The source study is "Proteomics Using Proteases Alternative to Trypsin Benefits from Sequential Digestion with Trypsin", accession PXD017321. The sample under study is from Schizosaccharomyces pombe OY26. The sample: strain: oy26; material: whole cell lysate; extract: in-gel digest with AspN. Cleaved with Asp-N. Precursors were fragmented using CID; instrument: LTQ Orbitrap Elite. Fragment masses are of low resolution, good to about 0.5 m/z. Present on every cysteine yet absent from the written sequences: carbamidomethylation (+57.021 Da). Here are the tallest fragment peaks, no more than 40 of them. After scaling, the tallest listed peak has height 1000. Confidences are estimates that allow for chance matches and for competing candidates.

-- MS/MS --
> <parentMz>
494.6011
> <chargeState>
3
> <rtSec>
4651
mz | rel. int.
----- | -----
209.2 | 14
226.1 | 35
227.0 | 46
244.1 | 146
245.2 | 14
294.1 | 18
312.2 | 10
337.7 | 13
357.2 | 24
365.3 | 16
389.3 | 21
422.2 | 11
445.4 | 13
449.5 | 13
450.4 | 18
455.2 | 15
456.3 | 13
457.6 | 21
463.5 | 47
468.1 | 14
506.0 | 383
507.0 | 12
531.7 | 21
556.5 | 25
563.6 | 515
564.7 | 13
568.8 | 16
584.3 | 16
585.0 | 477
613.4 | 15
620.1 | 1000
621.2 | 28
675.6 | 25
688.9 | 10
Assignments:
ion	m/z
y8^2	457.6
y9^2 +P	506.0
y10^2 +D	563.6
y11^2 +I	620.1
b2 +DQ	244.1
b3 +I	357.2
b2-H2O	226.1
b2-NH3	227.0
Interpretation: DQIDPALMRPGRL (prob. 99%)
Calculated mass: 1480.7820 Da | Mass error: -0.4 ppm | Matched intensity: 70% | Bonds covered: 4 of 12 | From protein: Cell division cycle protein 48 (cdc48, Q9P3A7) | Position in protein: 646-658 | Precursor neutral mass: 1480.781 Da